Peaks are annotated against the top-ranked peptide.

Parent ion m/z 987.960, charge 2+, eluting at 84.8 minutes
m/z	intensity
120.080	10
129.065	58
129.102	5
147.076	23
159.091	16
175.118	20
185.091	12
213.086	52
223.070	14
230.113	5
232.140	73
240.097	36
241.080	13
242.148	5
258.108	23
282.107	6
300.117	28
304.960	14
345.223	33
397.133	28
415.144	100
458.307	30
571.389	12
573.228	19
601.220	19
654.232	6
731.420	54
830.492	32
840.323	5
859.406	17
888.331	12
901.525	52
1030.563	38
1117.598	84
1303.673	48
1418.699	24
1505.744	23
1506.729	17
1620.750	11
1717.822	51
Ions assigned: 159.091 = immonium W, 175.118 = y(1), 185.091 = int(PD-CO), 213.086 = int(PD), 230.113 = a(2), 232.140 = y(2), 240.097 = b(2)-H2O, 241.080 = b(2)-NH3, 258.108 = b(2), 282.107 = int(PDS-H2O), 300.117 = int(PDS), 345.223 = y(3), 415.144 = int(PDSD), 458.307 = y(4), 571.389 = y(5), 601.220 = int(PDSDW), 654.232 = b(6)-H2O, 731.420 = y(6), 830.492 = y(7), 840.323 = b(7)-H2O, 859.406 = y(15)++, 901.525 = y(8), 1030.563 = y(9), 1117.598 = y(10), 1303.673 = y(11), 1418.699 = y(12), 1505.744 = y(13), 1620.750 = y(14), 1717.822 = y(15)
Putative peptide: EQPDSDWSEAVC(+57.02)LLIGR
ID confidence: confident, 99%
Calculated mass: 1973.9153 Da
Intensity explained: 82%
Bonds covered: 15 of 16
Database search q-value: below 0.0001
Species: Mus musculus
Neutral mass: 1973.905 Da
Order not fixed by the main ion series: E1-Q2

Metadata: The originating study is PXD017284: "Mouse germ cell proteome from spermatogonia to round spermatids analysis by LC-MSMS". Sample source (organism): Mus musculus. Recorded for this sample: material: male germ cells; fraction: fraction 1. Proteins were cut into peptides with trypsin. Which instrument and fragmentation? Q Exactive HF and HCD.